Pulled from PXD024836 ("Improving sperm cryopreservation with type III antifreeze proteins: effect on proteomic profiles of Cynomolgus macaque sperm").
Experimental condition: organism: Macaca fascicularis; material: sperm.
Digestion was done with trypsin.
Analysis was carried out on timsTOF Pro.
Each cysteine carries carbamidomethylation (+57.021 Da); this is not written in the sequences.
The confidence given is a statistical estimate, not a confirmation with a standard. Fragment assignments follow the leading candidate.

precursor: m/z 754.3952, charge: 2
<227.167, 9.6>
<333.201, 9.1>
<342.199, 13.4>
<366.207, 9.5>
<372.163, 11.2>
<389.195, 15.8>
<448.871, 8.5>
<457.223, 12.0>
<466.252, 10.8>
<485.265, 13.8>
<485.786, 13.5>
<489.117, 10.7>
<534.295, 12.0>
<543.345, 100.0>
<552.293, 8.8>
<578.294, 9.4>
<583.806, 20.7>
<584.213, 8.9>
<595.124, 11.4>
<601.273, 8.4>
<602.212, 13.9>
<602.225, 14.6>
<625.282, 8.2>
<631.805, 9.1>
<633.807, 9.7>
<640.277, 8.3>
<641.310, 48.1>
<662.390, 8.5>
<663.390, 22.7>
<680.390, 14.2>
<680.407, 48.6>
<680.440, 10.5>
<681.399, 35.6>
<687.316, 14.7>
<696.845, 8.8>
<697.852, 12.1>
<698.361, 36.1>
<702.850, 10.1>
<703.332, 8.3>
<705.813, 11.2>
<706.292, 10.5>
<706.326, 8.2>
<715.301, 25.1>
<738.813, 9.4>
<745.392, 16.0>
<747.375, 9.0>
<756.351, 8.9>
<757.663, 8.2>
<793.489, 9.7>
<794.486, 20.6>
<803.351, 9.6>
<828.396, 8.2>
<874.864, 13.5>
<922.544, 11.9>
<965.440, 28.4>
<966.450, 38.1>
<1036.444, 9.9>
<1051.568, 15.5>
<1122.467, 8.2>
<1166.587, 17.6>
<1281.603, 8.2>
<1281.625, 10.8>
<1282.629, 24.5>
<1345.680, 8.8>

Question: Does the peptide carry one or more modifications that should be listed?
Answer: No, none to report.

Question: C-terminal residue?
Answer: K = lysine.

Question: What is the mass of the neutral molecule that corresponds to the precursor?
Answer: Take the m/z, subtract 1.00728, multiply what remains by 2, and you get 1506.776 Da.

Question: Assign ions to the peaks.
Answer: 342.199 b3, 457.223 b4, 543.345 y5, 583.806 y10^2+, 631.805 b11^2+, 641.310 y11^2+, 662.390 y6-H2O, 663.390 y6-NH3, 680.407 y6, 687.316 a6, 697.852 y12^2+, 715.301 b6, 745.392 p-H2O^2+, 793.489 y7, 828.396 b7, 922.544 y8, 965.440 b8, 1051.568 y9, 1166.587 y10, 1281.625 y11

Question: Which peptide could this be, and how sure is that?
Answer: LLDDEEIHPLSVK
Chance of being right: 0.99

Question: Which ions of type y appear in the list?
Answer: y5, y6, y7, y8, y9, y10, y11 and y12.

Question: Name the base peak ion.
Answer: It is y5 at m/z 543.345: the last 5 residues (PLSVK), charge 1+.